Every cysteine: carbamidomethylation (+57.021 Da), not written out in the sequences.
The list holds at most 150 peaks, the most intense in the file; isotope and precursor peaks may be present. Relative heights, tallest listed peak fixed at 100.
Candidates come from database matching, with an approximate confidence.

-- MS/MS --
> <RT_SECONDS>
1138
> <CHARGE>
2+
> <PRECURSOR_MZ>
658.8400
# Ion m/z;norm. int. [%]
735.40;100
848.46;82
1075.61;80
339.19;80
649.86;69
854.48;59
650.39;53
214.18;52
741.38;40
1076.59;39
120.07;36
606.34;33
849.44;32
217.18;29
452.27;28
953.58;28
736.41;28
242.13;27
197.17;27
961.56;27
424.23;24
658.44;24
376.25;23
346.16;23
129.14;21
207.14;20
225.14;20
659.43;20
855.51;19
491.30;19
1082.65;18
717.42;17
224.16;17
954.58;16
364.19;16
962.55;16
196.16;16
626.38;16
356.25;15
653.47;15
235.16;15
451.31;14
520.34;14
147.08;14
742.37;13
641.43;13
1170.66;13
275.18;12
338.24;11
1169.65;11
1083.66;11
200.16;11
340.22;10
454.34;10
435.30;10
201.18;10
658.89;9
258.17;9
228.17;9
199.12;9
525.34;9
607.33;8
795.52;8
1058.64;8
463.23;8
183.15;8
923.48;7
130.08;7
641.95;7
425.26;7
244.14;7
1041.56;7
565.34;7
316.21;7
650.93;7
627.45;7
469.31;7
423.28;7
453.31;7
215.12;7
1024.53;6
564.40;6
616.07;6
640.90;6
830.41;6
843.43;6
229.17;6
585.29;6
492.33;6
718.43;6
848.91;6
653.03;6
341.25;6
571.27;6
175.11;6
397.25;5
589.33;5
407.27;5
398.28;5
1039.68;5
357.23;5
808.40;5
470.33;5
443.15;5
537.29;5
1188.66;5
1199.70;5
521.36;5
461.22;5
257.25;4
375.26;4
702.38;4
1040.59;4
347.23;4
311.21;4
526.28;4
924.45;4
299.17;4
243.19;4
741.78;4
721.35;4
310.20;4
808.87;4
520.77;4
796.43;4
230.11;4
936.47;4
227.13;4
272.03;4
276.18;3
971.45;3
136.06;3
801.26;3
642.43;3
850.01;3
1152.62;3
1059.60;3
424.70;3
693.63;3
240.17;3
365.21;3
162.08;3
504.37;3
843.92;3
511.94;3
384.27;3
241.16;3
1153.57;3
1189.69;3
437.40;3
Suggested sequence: QLNLIEDDTQK (firm, 99%)
Modified residues: none
Formula: C55H93N15O22
Error: +2.6 ppm
Bonds covered: 10 of 10
Measured neutral mass: 1315.665 Da
Ion assignments: 147.08 (y1); 275.18 (y2); 376.25 (y3); 491.30 (y4); 606.34 (y5); 735.40 (y6); 848.46 (y7); 961.56 (y8); 1075.61 (y9); 1188.66 (y10); 242.13 (b2); 356.25 (b3); 469.31 (b4); 1170.66 (b10); 129.14 (y1-H2O); 257.25 (y2-H2O); 258.17 (y2-NH3); 589.33 (y5-NH3); 830.41 (y7-H2O); 224.16 (b2-H2O); 225.14 (b2-NH3); 338.24 (b3-H2O); 339.19 (b3-NH3); 451.31 (b4-H2O); 452.27 (b4-NH3); 564.40 (b5-H2O); 565.34 (b5-NH3); 808.40 (b7-H2O); 923.48 (b8-H2O); 1024.53 (b9-H2O); 1152.62 (b10-H2O); 214.18 (a2); 649.86 (prec-H2O++); 357.23 (b3 isotope); 453.31 (b4-NH3 isotope); 492.33 (y4 isotope); 607.33 (y5 isotope); 736.41 (y6 isotope); 962.55 (y8 isotope); 1076.59 (y9 isotope); 1189.69 (y10 isotope)

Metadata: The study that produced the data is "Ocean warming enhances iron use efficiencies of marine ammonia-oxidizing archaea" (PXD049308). The sample derives from Nitrosopumilus maritimus SCM1. Sample details: strain: SCM1; material: whole cells; medium: trace metal clean medium with 1 mM ammonia. Peptides were generated by digestion with trypsin. Analysis was carried out on Orbitrap Fusion. The fragment scans are low resolution (about ±0.5 m/z).